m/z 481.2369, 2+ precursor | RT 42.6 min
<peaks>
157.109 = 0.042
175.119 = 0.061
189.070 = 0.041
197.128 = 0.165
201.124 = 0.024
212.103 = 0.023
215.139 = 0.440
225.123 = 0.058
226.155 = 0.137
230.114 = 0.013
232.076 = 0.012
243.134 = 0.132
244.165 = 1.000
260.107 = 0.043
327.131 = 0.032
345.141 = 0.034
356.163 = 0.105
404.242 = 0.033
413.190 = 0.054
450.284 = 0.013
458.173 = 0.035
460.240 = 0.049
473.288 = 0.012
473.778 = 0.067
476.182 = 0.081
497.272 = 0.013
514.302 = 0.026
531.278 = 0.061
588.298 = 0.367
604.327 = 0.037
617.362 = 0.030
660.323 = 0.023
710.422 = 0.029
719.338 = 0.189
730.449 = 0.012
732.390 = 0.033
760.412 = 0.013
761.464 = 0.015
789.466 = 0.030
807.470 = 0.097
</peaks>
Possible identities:
  ELMGATDPK (prob. 99%)
Modifications: none
Elemental formula: C40H68N10O15S
Share of listed intensity explained: 73%
Backbone bonds with an ion: 5 of 8
Source protein: Nucleoside diphosphate kinase (ndk, Q59636)
Position in protein: 88-96
Measured neutral mass: 960.459 Da
Assigned peaks:
244.17 → y2
460.24 → y4
531.28 → y5
588.30 → y6
719.34 → y7
243.13 → b2
226.16 → y2-18
225.12 → b2-18
356.16 → b3-18
215.14 → a2
189.07 → int MG
212.10 → int GAT-18
230.11 → int GAT
260.11 → int MGA
345.14 → int GATD

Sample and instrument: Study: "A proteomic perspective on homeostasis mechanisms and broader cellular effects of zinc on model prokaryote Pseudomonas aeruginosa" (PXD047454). Sampled organism(s): Pseudomonas aeruginosa PAO1. Conditions of this sample: material: cells; medium: M9 minimal medium; time: 16 h (mid-log phase). Proteolytic enzyme: trypsin. The measurements were made on Q Exactive.